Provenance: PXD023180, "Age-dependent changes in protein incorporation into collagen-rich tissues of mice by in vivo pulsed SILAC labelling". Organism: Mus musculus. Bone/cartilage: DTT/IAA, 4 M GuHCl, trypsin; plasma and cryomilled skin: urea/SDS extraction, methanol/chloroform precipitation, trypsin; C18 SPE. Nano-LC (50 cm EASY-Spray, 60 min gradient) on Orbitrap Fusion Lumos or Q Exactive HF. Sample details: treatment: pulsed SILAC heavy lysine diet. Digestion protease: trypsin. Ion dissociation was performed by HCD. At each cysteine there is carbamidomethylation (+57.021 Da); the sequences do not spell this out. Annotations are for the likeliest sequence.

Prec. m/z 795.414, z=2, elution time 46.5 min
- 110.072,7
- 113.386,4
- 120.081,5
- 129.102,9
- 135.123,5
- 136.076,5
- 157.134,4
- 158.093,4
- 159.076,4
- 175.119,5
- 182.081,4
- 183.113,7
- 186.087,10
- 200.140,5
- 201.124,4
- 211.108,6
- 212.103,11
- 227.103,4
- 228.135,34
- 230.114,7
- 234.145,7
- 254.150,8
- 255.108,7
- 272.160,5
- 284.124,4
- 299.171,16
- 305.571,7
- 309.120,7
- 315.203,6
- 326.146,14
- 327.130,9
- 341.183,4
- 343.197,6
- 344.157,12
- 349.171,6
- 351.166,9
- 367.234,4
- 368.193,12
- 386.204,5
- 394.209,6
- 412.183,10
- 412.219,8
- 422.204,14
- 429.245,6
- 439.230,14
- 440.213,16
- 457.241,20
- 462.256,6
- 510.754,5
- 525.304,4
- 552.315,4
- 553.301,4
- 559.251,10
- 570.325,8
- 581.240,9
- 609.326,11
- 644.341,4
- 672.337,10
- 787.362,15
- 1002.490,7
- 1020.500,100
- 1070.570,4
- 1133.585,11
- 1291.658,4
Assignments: 1020.50 y9; 228.14 b2; 457.24 b5; 299.17 b3; 440.21 b5-NH3; 439.23 b5-H2O; 344.16 NASA internal; 368.19 b4-H2O; 609.33 y5; 1133.59 y10; 212.10 ASA-H2O internal; 412.18 PEGQ internal; 672.34 PEGQFI internal; 186.09 NA internal; 559.25 PEGQF internal; 129.10 y1-H2O; 570.33 b6; 254.15 SAI-H2O internal; 234.15 y2; 230.11 ASA internal; 1002.49 y9-H2O; 462.26 y4; 211.11 b2-NH3; 349.17 y3; 429.25 a5; 343.20 ASAI internal; 120.08 imm(F); 272.16 SAI internal; 386.20 b4; 200.14 a2; 510.75 y9++; 159.08 AS internal; 553.30 b6-NH3; 284.12 PEG internal; 552.32 b6-H2O; 1291.66 y12; 227.10 PE internal; 158.09 NA-CO internal
Call: LNASAIPEGQFIDSK (0.99)
Modifications: none
Chemical formula: C70H112N18O24
Calculated mass: 1588.8097 Da
Intensity explained: 71%
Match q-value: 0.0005
Stretches of unproven order: L1-N2, P7-Q10, S14-K15